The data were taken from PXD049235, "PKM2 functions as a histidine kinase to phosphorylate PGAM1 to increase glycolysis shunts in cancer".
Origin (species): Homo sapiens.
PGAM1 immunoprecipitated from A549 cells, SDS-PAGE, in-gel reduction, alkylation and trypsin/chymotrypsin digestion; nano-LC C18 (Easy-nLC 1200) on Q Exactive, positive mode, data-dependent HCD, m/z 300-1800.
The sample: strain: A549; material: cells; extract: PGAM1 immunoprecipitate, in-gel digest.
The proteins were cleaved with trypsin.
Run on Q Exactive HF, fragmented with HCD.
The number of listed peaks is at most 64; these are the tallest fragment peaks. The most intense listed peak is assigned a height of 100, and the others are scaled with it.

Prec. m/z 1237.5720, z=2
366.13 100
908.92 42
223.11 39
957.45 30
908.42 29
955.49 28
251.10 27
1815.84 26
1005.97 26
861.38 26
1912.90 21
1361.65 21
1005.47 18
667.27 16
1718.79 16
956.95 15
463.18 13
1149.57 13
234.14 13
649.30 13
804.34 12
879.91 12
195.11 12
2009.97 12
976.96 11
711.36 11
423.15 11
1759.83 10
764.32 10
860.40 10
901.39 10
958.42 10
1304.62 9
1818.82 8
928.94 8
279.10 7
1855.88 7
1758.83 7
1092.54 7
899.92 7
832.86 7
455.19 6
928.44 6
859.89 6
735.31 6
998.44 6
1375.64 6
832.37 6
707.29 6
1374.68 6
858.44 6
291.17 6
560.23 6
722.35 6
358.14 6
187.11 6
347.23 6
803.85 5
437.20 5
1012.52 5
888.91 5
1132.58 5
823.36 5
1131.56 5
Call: SYDVPPPPMEPDH(cam)PFYSNISK
Probability: 0.70
Alternatives: none found
Precursor neutral mass: 2473.129 Da
Peak labels:
y2: 234.14
y3: 347.23
y6: 711.36
y7: 858.44
y8: 955.49
y9: 1149.57
y11: 1361.65
y14: 1718.79
y14++: 859.89
y15: 1815.84
y15++: 908.42
y16: 1912.90
y16++: 956.95
y17++: 1005.47
b2: 251.10
b3: 366.13
y9-H2O: 1131.56
y15-NH3++: 899.92
b17-H2O++: 998.44
a2: 223.11
internal PP: 195.11
internal YD: 279.10
internal PME: 358.14
internal PPME: 455.19
internal PPPPME: 649.30
internal PPMEPD: 667.27
internal PFYSNI: 722.35
y14++ iso1: 860.40
y15++ iso1: 908.92
y16++ iso1: 957.45
y17++ iso1: 1005.97